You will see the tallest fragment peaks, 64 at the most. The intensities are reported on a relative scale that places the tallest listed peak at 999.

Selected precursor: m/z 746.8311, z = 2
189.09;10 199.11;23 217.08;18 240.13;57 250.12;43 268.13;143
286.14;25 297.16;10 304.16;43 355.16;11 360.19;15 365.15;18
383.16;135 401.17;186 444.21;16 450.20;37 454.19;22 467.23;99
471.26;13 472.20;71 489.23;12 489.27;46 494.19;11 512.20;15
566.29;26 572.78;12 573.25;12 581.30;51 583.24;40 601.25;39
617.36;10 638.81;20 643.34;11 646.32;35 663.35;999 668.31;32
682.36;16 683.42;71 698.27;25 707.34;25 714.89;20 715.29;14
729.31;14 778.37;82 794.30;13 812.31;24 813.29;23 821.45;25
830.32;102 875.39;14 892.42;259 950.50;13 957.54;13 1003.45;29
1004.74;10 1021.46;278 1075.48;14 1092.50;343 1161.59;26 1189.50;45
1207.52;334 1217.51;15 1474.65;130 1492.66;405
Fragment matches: 663.35 (y5), 1492.66 (parent), 1092.50 (y9), 1207.52 (y10), 1021.46 (y8), 892.42 (y7), 401.17 (b3), 268.13 (b2-H2O), 383.16 (b3-H2O), 830.32 (b7), 467.23 (y3), 778.37 (y6), 472.20 (b4), 1189.50 (b10), 304.16 (y2), 583.24 (b5-H2O), 601.25 (b5), 450.20 (y3-NH3), 646.32 (y5-NH3), 668.31 (y11^2), 1003.45 (y8-H2O), 566.29 (y4), 286.14 (b2), 698.27 (b6-NH3), 812.31 (b7-H2O), 813.29 (b7-NH3), 454.19 (b4-H2O), 444.21 (a4), 360.19 (internal PVY), 715.29 (b6), 875.39 (y7-NH3), 1075.48 (y9-NH3), 489.23 (internal PVYE)
Candidates:
* (fo)-EKDAENDPVYER 90%
PTMs: formylation on the N-terminus
Chemical formula: C62H93N17O26
Calculated mass: 1491.6478 Da
Precursor error: -0.1 ppm
Matched intensity: 83%
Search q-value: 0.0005
Protein: Nucleoporin NIC96 (NIC96, P34077)
Residues: 445-456
Protein's organism: Saccharomyces cerevisiae
Observed mass: 1491.648 Da

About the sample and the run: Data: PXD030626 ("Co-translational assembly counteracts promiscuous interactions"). The sample analysed here came from Saccharomyces cerevisiae. The study asks whether structural motifs in yeast nucleoporins drive co-translational assembly of nuclear pore subcomplexes. Quantitative mass spectrometry of StrepII-tagged Nsp1 pull-downs compared complex composition between Nup57 wild-type and Nup57 mutant strains (alpha-beta domain deletion and CCS1 chimeras with Nup82). Sample conditions: material: affinity pull-down eluate. Proteolysis: trypsin. Acquisition instrument: Orbitrap Fusion Lumos. Note that fragments of known charge are reported as if singly charged.